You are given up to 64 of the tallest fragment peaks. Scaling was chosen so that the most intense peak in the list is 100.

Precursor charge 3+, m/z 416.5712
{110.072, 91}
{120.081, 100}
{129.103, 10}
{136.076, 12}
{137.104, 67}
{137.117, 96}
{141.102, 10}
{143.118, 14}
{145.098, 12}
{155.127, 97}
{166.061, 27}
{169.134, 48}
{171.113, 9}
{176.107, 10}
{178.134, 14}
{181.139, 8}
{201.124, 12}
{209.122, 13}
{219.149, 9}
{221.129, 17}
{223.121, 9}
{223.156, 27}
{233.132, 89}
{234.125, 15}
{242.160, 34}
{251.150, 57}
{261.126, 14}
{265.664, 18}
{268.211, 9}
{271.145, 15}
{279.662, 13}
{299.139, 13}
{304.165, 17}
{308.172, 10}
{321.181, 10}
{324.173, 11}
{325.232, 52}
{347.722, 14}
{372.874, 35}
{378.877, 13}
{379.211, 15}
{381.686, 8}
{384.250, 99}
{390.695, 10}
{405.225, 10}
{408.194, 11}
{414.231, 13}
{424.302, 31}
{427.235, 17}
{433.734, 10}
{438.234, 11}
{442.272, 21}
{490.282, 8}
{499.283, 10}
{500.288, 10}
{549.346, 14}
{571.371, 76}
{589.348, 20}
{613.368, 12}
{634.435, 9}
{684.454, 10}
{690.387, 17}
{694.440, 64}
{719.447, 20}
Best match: LHLGHTFSLSK(+8)
Probability: 99%
Modified residues: a heavy SILAC label on K11; Theoretical neutral mass: 1246.6914 Da; Matched intensity: 41%; Neutral mass: 1246.692 Da
Fragment annotation: 155.127 (y1 +K(+8)), 242.160 (y2 +S), 442.272 (y4 +SL), 589.348 (y5 +F), 690.387 (y6 +T), 414.231 (y7^2 +H), 499.283 (y9^2 +LG), 378.877 (y10^3 +H), 251.150 (b2 +LH), 279.662 (b5^2 +LGH), 137.117 (y1-H2O), 405.225 (y7-H2O^2), 433.734 (y8-H2O^2), 490.282 (y9-H2O^2), 321.181 (b6-H2O^2), 438.234 (b8-H2O^2), 223.156 (a2), 308.172 (internal-HLG), 110.072 (imm(H)), 120.081 (imm(F)), 379.211 (y10^3+i)

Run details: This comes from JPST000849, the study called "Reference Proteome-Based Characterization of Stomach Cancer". Species of origin: Homo sapiens. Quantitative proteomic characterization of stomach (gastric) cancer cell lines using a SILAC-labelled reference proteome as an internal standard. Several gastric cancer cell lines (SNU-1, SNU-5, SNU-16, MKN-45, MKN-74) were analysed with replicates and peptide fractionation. The protease here was trypsin. Tandem mass spectra were obtained on Q Exactive by means of HCD fragmentation.